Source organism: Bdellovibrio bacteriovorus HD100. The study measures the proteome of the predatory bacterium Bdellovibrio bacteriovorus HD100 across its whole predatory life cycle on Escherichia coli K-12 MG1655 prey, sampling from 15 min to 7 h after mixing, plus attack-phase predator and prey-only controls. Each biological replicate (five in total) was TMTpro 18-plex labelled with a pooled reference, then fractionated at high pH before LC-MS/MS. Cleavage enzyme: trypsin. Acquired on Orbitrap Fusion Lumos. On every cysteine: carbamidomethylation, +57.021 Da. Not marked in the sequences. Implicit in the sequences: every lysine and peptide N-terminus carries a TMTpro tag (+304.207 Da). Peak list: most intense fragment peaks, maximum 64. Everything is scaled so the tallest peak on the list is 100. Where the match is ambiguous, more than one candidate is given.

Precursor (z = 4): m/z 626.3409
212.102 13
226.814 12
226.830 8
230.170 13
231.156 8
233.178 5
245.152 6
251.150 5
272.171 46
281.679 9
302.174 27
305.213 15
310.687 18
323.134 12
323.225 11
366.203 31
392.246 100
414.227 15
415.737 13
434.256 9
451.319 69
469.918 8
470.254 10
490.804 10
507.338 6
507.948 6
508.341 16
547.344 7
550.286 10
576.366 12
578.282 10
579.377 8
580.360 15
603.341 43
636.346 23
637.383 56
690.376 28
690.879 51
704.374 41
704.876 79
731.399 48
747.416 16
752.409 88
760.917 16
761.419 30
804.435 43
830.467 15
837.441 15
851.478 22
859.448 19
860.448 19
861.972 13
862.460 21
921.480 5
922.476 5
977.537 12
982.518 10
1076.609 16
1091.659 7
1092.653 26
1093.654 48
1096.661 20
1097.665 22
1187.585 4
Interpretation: SPNQVFVHGHLMVNGEK selected as M+1 [strong]
Modifications: only the fixed ones; Elemental formula: C99[13C]14H179N27[15N]4O30S; Measured neutral mass: 2501.334 Da (M+1 peak); Order taken from the database: P2-N3, H8-H10, M12-N14
Annotation: 212.102 -> internal PN, 251.150 -> internal HL, 281.679 -> y2-H2O++, 305.213 -> tag ion, 392.246 -> b1, 451.319 -> y1, 469.918 -> b10+++, 470.254 -> b10+++ isotope, 580.360 -> y2, 603.341 -> b3, 637.383 -> y3, 704.374 -> b10++, 704.876 -> b10++ isotope, 731.399 -> b4, 752.409 -> b11-NH3++, 760.917 -> b11++, 761.419 -> b11++ isotope, 830.467 -> b5, 977.537 -> b6, 1076.609 -> b7